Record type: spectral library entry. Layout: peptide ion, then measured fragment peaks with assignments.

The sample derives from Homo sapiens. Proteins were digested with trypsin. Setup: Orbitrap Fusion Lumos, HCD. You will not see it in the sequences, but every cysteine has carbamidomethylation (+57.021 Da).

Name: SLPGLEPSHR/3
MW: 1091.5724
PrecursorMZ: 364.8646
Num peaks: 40
84.045 3 E-H2O immonium
86.097 49 L/I immonium
87.055 4
102.055 4 E immonium
110.072 11 H immonium
120.081 3
127.087 5
129.103 4
136.076 44
143.118 58
147.113 4
155.082 19
158.093 6 y1-NH3
167.093 6
171.113 8
173.129 43 a2
175.119 23 y1
178.061 6
195.088 60
201.124 5 b2
215.114 5
232.141 11
238.130 4
248.115 11
248.635 4 y4(2+)
266.125 100
268.166 7 int. LPG
299.140 9
302.162 4
312.178 4 y2
337.199 5
378.178 4
395.205 27
397.209 6 int. PGLE
399.211 5 y3
428.262 4
496.263 28 y4
558.268 40
625.306 6 y5
795.411 11 y7
Confidence: very strong, 99%

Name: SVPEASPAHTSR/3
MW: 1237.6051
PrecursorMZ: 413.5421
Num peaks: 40
110.071 24 H immonium
114.091 7
136.076 13
159.113 100 a2
175.119 9 y1
178.249 7
178.259 18
187.108 18 b2
199.108 44 int. PE-CO
201.087 6 int. EA
227.102 39 int. PE
227.618 6
236.148 6
241.627 7 y4-H2O(2+)
250.632 27 y4(2+)
262.151 8 y2
298.140 15 int. PEA
301.141 28
325.672 6 y6-H2O(2+)
334.677 55 y6(2+)
345.505 14
351.509 32 y10(3+)
363.199 30 y3
367.161 7
369.188 9 y7-H2O(2+)
378.194 23 y7(2+)
385.172 15 int. PEAS
404.706 7 y8-H2O(2+)
469.228 26 y9-H2O(2+)
478.233 10 y9(2+)
500.256 35 y4
553.260 7 b6-H2O
561.281 7
562.283 16
571.294 17 y5
589.330 10
668.346 68 y6
755.378 26 y7
826.415 41 y8
955.455 18 y9
Confidence: very strong, 99%